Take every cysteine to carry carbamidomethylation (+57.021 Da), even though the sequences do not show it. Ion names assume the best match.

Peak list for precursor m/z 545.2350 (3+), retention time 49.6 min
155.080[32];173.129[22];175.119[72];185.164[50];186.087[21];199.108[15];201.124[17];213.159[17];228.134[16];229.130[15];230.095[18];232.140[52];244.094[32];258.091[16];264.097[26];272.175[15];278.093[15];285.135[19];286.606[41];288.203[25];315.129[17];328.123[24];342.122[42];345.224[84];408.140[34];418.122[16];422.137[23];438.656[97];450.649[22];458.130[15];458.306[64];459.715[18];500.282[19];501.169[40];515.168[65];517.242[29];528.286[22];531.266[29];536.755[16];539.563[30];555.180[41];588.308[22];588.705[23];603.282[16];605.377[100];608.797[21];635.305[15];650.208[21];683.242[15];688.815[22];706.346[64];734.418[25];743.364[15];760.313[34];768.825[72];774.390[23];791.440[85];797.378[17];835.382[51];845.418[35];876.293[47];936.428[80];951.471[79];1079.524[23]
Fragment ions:
- 175.119: y1 +R
- 232.140: y2 +G
- 345.224: y3 +I
- 458.306: y4 +I
- 605.377: y5 +F
- 734.418: y6 +E
- 791.440: y7 +G
- 951.471: y8 +C
- 1079.524: y9 +Q
- 608.797: y10++ +H
- 688.815: y11++ +C
- 768.825: y12++ +C
- 258.091: b2 +PC
- 418.122: b3 +C
- 555.180: b4 +H
- 278.093: b4++
- 683.242: b5 +Q
- 342.122: b5++
- 422.137: b6++ +C
- 450.649: b7++ +G
- 515.168: b8++ +E
- 588.705: b9++ +F
- 531.266: y9-H2O++
- 760.313: y12-NH3++
- 230.095: a2
- 539.563: precursor-NH3+++
- 458.130: internal CCH
Rank 1: PCCHQCGEFIIGR (confidence 0.99)
Error: -7.8 ppm
Backbone bonds with an ion: 12 of 12
Precursor neutral mass: 1632.683 Da
Order taken from the database: none

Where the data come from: Material from Cricetulus griseus was analysed. Recorded for this sample: strain: CHO-K1 (monoclonal antibody producing); material: cells; medium: SFM-II; treatment: temperature shift to 31 °C. Proteins were proteolysed with trypsin. Instrument and fragmentation method: Orbitrap Eclipse, HCD.